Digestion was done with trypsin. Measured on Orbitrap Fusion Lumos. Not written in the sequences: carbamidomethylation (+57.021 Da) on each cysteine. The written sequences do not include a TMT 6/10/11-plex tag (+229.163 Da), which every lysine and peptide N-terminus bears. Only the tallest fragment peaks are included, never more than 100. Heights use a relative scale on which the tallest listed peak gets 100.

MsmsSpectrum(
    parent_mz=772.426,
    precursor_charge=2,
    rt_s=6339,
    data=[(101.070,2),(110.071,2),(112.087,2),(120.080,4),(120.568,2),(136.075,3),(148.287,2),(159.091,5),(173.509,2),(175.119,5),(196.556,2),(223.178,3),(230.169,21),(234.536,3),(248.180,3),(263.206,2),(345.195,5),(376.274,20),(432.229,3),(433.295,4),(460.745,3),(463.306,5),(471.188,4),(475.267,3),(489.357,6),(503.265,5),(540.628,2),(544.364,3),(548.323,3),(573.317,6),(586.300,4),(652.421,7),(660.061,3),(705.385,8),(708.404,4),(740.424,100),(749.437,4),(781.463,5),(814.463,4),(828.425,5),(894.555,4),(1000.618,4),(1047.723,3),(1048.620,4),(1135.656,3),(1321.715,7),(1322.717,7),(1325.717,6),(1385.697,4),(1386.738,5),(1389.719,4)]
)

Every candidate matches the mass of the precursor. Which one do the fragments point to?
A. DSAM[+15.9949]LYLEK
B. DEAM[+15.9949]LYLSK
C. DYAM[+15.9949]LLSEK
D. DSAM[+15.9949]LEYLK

Answer: D
b and y ions matched to peaks: 6 for A, 3 for B, 2 for C and 8 for D.

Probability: 99%
Annotated peaks: immonium Y = 136.075, cleaved tag = 230.169, b1 = 345.195, y1 = 376.274, b2 = 432.229, a3 = 475.267, y2 = 489.357, b3 = 503.265, b4-CH4SO = 586.300, y3 = 652.421, prec-CH4SO^2 = 740.424, y4 = 781.463, b6-CH4SO = 828.425, y5 = 894.555, y7-CH4SO = 1048.620, y8-CH4SO = 1135.656